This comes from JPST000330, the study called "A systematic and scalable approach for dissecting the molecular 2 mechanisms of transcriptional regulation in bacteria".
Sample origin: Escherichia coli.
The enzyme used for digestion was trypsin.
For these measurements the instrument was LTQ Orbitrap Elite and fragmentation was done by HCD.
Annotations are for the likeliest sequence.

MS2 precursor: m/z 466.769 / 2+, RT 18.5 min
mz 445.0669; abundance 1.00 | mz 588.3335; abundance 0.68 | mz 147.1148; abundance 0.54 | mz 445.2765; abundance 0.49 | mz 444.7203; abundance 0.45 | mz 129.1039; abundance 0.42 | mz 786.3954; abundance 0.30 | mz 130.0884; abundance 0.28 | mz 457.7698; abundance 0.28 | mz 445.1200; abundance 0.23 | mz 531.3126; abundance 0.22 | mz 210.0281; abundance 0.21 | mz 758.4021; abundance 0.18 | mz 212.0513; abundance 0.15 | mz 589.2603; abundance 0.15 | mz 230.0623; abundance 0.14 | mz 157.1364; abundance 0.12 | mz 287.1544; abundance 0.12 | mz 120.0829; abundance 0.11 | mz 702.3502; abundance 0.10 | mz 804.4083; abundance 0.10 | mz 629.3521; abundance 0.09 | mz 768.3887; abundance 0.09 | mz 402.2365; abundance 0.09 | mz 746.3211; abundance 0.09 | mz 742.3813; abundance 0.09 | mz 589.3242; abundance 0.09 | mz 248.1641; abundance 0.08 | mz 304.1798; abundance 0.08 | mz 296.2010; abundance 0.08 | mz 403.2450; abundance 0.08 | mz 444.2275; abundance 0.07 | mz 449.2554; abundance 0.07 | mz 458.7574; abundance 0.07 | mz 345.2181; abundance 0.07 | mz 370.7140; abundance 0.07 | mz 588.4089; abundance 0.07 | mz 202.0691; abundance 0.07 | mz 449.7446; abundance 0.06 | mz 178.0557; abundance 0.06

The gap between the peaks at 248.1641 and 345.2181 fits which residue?
With a residue mass of 97.0528, proline (P) matches the gap of 97.0540.

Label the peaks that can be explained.
147.1148 [y(1) +K] | 248.1641 [y(2) +T] | 345.2181 [y(3) +P] | 402.2365 [y(4) +G] | 304.1798 [b(2) +FR] | 403.2450 [b(3) +V] | 531.3126 [b(4) +Q] | 588.3335 [b(5) +G] | 129.1039 [y(1)-H2O] | 130.0884 [y(1)-NH3] | 287.1544 [b(2)-NH3] | 457.7698 [precursor-H2O++] | 120.0829 [immonium F]

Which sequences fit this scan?
FRVQGPTK
Match confidence: 0.99

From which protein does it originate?
UDP-N-acetylglucosamine 1-carboxyvinyltransferase (murA, Q8X9J9), residues 4 to 11.

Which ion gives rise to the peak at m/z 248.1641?
Peak at m/z 248.1641, assigned y(2): the last 2 residues (TK), charge 1+.

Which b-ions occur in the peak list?
b2, b3, b4 and b5.

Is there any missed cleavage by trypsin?
After R2; 1 in total.